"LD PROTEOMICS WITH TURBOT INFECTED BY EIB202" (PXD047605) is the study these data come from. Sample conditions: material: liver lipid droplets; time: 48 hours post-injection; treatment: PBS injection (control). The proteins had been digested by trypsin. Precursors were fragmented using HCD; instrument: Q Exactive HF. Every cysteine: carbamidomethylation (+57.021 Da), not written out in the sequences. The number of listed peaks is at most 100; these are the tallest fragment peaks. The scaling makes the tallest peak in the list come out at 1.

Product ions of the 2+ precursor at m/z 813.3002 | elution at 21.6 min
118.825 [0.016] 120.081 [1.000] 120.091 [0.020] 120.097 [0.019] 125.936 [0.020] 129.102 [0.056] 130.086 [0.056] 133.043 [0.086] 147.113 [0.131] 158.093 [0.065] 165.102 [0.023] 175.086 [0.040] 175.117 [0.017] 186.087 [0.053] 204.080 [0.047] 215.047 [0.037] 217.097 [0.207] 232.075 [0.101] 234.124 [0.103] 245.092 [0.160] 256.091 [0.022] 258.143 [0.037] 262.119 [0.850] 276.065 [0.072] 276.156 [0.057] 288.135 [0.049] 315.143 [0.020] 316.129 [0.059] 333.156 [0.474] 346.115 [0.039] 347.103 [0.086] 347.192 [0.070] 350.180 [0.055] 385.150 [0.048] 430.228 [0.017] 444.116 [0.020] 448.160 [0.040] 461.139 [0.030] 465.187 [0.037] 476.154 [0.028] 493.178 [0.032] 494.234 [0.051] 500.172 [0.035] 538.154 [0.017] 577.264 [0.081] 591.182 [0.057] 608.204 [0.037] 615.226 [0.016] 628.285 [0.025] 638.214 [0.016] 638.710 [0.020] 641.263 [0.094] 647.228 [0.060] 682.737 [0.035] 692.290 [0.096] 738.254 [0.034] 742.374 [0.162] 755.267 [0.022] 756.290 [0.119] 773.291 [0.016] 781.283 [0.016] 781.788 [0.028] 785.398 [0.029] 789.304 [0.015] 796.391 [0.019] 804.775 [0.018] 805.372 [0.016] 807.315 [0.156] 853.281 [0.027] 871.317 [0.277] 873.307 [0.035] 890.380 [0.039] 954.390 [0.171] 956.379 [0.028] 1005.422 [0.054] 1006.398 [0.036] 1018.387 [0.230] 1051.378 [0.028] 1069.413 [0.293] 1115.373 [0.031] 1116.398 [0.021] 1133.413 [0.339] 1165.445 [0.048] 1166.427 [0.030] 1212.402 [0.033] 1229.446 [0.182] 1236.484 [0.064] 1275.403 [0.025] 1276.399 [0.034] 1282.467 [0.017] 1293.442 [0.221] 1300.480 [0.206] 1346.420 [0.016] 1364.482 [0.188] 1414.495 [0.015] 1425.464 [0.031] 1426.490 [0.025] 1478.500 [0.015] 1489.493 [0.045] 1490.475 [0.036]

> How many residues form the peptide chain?
A total of 13 residues.

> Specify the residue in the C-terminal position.
Lysine, i.e. K.

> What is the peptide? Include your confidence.
FNACDFDDM(+15.99)M(+15.99)AEK (very high, 99%)

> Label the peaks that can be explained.
120.081: imm. F, 129.102: y1-H2O, 130.086: y1-NH3, 133.043: imm. C(cam), 147.113: y1, 158.093: int. NA-CO, 186.087: int. NA, 204.080: int. AC-CO, 232.075: int. AC, 234.124: a2, 245.092: b2-NH3, 258.143: y2-H2O, 262.119: b2, 276.065: int. CD, 276.156: y2, 315.143: b3-H2O, 316.129: b3-NH3, 333.156: b3, 346.115: int. NAC, 347.103: int. ACD, 347.192: y3, 430.228: y4-CH4SO, 577.264: y5-CH4SO, 591.182: b5-NH3, 615.226: y10-CH4SO²⁺, 638.214: y10-H2O²⁺, 638.710: y10-NH3²⁺, 641.263: y5, 647.228: y10²⁺, 682.737: y11²⁺, 692.290: y6-CH4SO, 738.254: b6-NH3, 756.290: y6, 807.315: y7-CH4SO, 853.281: b7-NH3, 871.317: y7, 954.390: y8-CH4SO, 1018.387: y8, 1069.413: y9-CH4SO, 1133.413: y9, 1229.446: y10-CH4SO, 1293.442: y10, 1300.480: y11-CH4SO, 1364.482: y11